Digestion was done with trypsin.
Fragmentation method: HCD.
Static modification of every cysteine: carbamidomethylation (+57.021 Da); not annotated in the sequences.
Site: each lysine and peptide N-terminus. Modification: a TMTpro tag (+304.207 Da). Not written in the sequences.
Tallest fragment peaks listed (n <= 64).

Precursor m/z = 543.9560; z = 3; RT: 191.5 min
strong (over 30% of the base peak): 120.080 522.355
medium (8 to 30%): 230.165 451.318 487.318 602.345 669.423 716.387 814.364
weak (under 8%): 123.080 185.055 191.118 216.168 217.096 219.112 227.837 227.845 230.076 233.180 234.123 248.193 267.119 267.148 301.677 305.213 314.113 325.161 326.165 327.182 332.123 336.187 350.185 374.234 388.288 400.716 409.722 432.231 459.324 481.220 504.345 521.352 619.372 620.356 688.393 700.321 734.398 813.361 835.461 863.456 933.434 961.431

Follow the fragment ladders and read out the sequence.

With m/z 543.9560 and charge 3+, the precursor has a neutral mass of 1628.846 Da.

From the C-terminus, the y series, with water plus one proton (19.018) as its origin:
y1 451.318: +432.300 = K(+304.21)
y2 522.355: +71.037 = A
y3 669.423: +147.068 = F
Interval from the last y ion to the full peptide (MH+): 960.43 = a gap that this step does not resolve

Take a proton (1.007) as the start and read the b series from the N-terminus:
b? 700.321: +699.314 = a gap that this step does not resolve
b? 814.364: +114.043 = N
b? 961.431: +147.067 = F
Delta (MH+ - H2O - last b): 650.41 = a gap that this step does not resolve

These steps get as far as [699.314]NFFAK, leaving the gaps open.

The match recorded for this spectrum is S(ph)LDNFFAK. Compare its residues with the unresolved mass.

(tmtpro)-S(ph)LD accounts for the 699.314 gap (calc. 699.317).
The whole peptide comes to 1628.846 Da, against 1628.846 measured.

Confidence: very high, 99%
Peaks accounted for:
| m/z | ion |
|---|---|
| 120.08 | imm. F |
| 191.12 | internal FA-CO |
| 219.11 | internal FA |
| 230.08 | internal DN |
| 305.21 | intact tag |
| 451.32 | y1 |
| 487.32 | b2-H3PO4 |
| 504.35 | y2-H2O |
| 522.36 | y2 |
| 602.35 | b3-H3PO4 |
| 669.42 | y3 |
| 700.32 | b3 |
| 716.39 | b4-H3PO4 |
| 814.36 | b4 |
| 863.46 | b5-H3PO4 |
| 933.43 | a5 |
| 961.43 | b5 |